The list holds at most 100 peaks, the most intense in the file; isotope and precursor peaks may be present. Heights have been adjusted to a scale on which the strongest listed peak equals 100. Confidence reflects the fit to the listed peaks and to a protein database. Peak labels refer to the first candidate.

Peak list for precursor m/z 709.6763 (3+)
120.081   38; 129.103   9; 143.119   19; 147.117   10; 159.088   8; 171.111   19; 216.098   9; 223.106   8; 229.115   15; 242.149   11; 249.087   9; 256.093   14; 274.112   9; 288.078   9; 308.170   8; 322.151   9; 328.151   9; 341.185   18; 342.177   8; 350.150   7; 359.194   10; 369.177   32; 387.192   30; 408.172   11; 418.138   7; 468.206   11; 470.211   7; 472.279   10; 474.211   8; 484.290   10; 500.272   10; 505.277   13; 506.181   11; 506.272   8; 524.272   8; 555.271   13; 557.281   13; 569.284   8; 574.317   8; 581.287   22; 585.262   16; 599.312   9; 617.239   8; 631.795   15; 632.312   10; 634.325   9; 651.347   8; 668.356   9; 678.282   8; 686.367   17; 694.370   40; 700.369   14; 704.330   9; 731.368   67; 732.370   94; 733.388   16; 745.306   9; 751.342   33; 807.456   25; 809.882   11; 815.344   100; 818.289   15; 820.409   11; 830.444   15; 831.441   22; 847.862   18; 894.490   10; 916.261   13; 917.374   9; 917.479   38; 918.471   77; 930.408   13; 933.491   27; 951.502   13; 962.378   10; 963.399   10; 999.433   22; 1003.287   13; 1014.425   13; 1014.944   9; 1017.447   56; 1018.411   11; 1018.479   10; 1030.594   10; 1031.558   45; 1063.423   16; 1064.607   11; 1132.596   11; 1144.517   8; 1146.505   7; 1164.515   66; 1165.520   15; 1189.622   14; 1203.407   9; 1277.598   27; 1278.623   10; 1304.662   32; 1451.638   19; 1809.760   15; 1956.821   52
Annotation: [(617.239, "y4"), (815.344, "y6 +PT"), (408.172, "y6(2+)"), (962.378, "y7 +M[Oxidation]"), (1063.423, "y8 +T"), (171.111, "b2 +AV"), (308.170, "b3 +H"), (468.206, "b4 +C[Carbamidomethyl]"), (581.287, "b5 +L"), (694.370, "b6 +L"), (807.456, "b7 +I"), (894.490, "b8 +S"), (951.502, "b9 +G"), (1064.607, "b10 +I"), (129.103, "y1-H2O"), (751.342, "y6-CH4SO"), (999.433, "y8-CH4SO"), (933.491, "b9-H2O"), (574.317, "b11-H2O(2+)"), (143.119, "a2"), (359.194, "int. SGIT")]
Suggested sequence: AVHC[Carbamidomethyl]LLISGITM[Oxidation]PTC[Carbamidomethyl]M[Oxidation]YK
Confidence in the match: high, 99%
Modifications: carbamidomethylation on C4, oxidation on M12, carbamidomethylation on C15 and oxidation on M16; Chemical formula: C91H151N23O27S4; Theoretical neutral mass: 2126.0033 Da; Bonds covered: 12 of 17; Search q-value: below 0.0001; Order not fixed by the main ion series: A1-V2, P13-T14, C15-K18

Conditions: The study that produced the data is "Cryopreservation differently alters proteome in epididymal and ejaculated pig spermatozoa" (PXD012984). The biological material was derived from Sus scrofa domesticus. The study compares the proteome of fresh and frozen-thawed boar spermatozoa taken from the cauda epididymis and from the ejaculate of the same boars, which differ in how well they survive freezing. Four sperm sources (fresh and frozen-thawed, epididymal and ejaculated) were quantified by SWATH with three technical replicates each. Experimental condition: material: spermatozoa. The enzyme used for digestion was trypsin. These spectra were measured on TripleTOF 5600.